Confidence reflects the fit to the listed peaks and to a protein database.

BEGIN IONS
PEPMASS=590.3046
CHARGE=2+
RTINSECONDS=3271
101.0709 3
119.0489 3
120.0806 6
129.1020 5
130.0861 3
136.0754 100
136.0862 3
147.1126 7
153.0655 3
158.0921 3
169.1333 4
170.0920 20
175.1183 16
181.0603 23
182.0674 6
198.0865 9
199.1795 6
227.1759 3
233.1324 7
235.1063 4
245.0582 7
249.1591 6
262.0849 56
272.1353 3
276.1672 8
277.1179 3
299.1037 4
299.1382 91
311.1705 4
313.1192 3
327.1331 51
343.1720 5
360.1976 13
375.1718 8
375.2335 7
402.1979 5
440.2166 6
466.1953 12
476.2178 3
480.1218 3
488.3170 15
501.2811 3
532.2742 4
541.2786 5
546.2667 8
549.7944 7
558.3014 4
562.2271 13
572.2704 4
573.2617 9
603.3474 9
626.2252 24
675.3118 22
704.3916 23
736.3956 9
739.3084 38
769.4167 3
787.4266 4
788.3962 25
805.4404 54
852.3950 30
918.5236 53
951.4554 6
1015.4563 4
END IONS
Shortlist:
1. NM[Oxidation]LTTDLVTR	99%
Formula: C48H86N14O18S
Error: -1.6 ppm
Intensity explained: 31%
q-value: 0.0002
Order not shown by the fragments: N1-M2
Labelled peaks:
y(1) 175.1183
y(2) 276.1672
y(3) 375.2335
y(4) 488.3170
y(5) 603.3474
y(6) 704.3916
y(7) 805.4404
y(8) 918.5236
b(2) 262.0849
b(3) 375.1718
b(4) 476.2178
y(1)-NH3 158.0921
y(7)-H2O 787.4266
b(2)-CH4SO 198.0865
b(2)-NH3 245.0582
b(3)-CH4SO 311.1705
p-CH4SO^2 558.3014
Likely also present: YYILC[Carbamidomethyl]GM[Oxidation]DK (2+), giving y(1) 147.1126, b(2) 327.1331, b(3) 440.2166, y(4) 466.1953, y(5) 626.2252, y(6) 739.3084, y(7) 852.3950, y(8) 1015.4563

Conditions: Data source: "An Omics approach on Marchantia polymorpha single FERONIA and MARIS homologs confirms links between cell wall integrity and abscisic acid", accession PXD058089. Taxonomy: Marchantia polymorpha. Sample details: run type: fraction series; material: thallus with rhizoids; pooled conditions: Tak-1, Tak-2, Mpfer-1, Mpmri-1; extract: strong cation exchange fractionation; fraction: SCX fraction 6. Cleavage enzyme: trypsin. Tandem mass spectra were obtained on Q Exactive Plus by means of HCD fragmentation.